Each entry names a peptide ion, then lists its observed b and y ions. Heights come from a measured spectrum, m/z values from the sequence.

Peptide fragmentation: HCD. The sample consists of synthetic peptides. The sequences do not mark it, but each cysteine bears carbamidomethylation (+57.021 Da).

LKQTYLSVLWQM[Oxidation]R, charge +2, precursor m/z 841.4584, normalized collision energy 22
175.119 6 y1+
242.186 45 b2+
322.154 14 y2+
370.245 35 b3+
450.213 43 y3+
471.293 15 b4+
634.356 49 b5+
636.292 73 y4+
720.869 26 y11++
747.440 64 b6+
749.376 66 y5+
784.916 32 y12++
834.472 27 b7+
848.445 27 y6+
933.540 45 b8+
935.477 100 y7+
1046.625 68 b9+
1048.561 75 y8+
1211.624 31 y9+
1232.704 21 b10+
1312.672 50 y10+
1360.762 10 b11+
1440.730 54 y11+
1507.798 7 b12+

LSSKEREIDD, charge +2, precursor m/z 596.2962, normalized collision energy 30
134.045 15 y1+
201.123 20 b2+
249.072 15 y2+
415.722 10 b7++
452.722 10 y7++
472.264 25 b8++
496.238 75 y8++
529.777 75 b9++
539.754 100 y9++
647.299 10 y5+
776.342 30 y6+
830.437 10 b7+
904.437 10 y7+
991.469 40 y8+
1058.548 10 b9+
1078.501 15 y9+

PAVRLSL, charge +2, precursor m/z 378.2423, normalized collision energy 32
132.102 3 y1+
169.097 8 b2+
212.637 3 b4++
219.134 2 y2+
269.179 1 b5++
312.695 3 b6++
424.267 3 b4+
488.319 6 y4+
537.351 1 b5+
587.388 36 y5+
624.383 4 b6+
658.425 100 y6+

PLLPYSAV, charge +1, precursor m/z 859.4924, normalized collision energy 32
189.123 3 y2+
211.144 51 b2+
276.155 8 y3+
324.228 22 b3+
421.281 8 b4+
439.219 7 y4+
536.271 100 y5+
584.344 4 b5+
649.356 15 y6+
671.376 5 b6+
742.413 4 b7+

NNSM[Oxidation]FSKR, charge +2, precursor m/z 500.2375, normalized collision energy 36
175.119 81 y1+
229.093 54 b2+
269.161 4 y4++
303.214 16 y2+
316.125 11 b3+
342.679 9 y5++
386.195 20 y6++
390.246 57 y3+
443.216 17 y7++
537.314 100 y4+
684.350 27 y5+
771.382 59 y6+
885.425 10 y7+

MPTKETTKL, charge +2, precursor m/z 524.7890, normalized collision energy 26
132.102 3 y1+
229.101 7 b2+
260.197 8 y2+
330.148 6 b3+
361.245 4 y3+
410.742 12 y7++
458.243 4 b4+
459.269 100 y8++
462.292 4 y4+
591.335 7 y5+
688.333 3 b6+
719.430 10 y6+
789.381 12 b7+
820.477 27 y7+
917.530 54 y8+

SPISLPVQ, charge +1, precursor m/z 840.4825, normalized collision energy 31
147.076 24 y1+
185.092 16 b2+
246.145 13 y2+
298.176 48 b3+
343.198 100 y3+
385.208 52 b4+
456.282 14 y4+
498.292 20 b5+

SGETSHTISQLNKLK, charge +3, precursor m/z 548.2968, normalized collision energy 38
145.061 100 b2+
147.113 45 y1+
260.197 51 y2+
274.103 27 b3+
350.648 3 b7++
388.292 29 y3+
415.758 3 y7++
502.335 49 y4+
522.824 3 y9++
591.354 13 y10++
599.242 11 b6+
615.419 48 y5+
634.870 13 y11++
685.394 25 y12++
700.290 32 b7+
743.477 9 y6+
749.915 12 y13++
813.374 8 b8+
830.509 68 y7+
900.406 4 b9+
943.594 30 y8+
1044.641 40 y9+
1181.700 4 y10+

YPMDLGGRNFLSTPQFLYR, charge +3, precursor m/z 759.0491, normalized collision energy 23
175.119 8 y1+
261.123 37 b2+
338.182 4 y2+
392.164 8 b3+
412.227 54 y6++
451.266 4 y3+
462.751 17 y7++
502.735 4 b9++
507.191 19 b4+
576.269 25 b10++
598.335 11 y4+
620.275 17 b5+
632.811 60 b11++
676.327 21 b12++
693.364 3 y11++
726.393 4 y5+
726.851 46 b13++
799.926 12 y13++
823.446 92 y6+
828.436 69 y14++
884.978 50 y15++
924.494 18 y7+
942.492 68 y16++
969.483 4 b17++
1008.012 100 y17++
1011.526 62 y8+
1056.538 31 y18++
1124.610 10 y9+
1452.694 8 b13+

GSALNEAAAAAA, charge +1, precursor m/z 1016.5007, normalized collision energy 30
216.098 24 b3+
329.182 21 b4+
572.267 45 b6+
643.305 65 b7+
714.342 84 b8+
785.379 100 b9+
856.416 65 b10+
927.453 18 b11+

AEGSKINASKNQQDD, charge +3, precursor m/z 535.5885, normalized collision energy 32
134.045 24 y1+
201.087 89 b2+
249.072 33 y2+
586.320 7 b6+
614.818 10 b12++
674.329 8 y12++
678.847 6 b13++
700.362 10 b7+
702.839 100 y13++
736.360 7 b14++
747.327 11 y6+
767.361 21 y14++
771.400 7 b8+
834.359 27 y7+
905.396 15 y8+
1019.439 32 y9+
1132.523 14 y10+

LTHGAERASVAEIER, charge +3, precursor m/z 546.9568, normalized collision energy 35
175.119 14 y1+
215.139 3 b2+
304.162 1 y2+
352.198 3 b3+
417.246 6 y3+
462.238 1 b9++
515.786 5 y9++
546.288 4 y4+
547.291 7 b11++
580.307 2 y10++
611.812 2 b12++
615.826 9 y11++
617.325 7 y5+
644.336 100 y12++
712.866 31 y13++
716.394 2 y6+
763.390 8 y14++
803.426 2 y7+
874.463 3 y8+

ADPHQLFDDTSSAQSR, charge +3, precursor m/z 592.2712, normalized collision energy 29
175.119 9 y1+
187.071 15 b2+
262.151 10 y2+
274.643 3 y5++
318.159 3 y6++
368.683 2 y7++
390.210 23 y3+
405.201 3 b7++
421.183 4 b4+
461.247 47 y4+
462.714 3 b8++
520.228 4 b9++
548.279 87 y5+
570.751 8 b10++
635.311 100 y6+
662.326 18 b6+
736.358 25 y7+
746.345 1 y13++
794.871 5 y14++
809.394 9 b7+
851.385 17 y8+
852.385 3 y15++
924.421 5 b8+
966.412 15 y9+
1039.448 9 b9+
1113.481 3 y10+
1140.496 2 b10+

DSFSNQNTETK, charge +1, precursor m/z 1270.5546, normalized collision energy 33
248.160 29 y2+
377.203 18 y3+
437.167 16 b4+
478.251 73 y4+
551.210 19 b5+
592.294 100 y5+
679.268 47 b6+
720.352 35 y6+
834.395 51 y7+
921.427 33 y8+
1155.528 32 y10+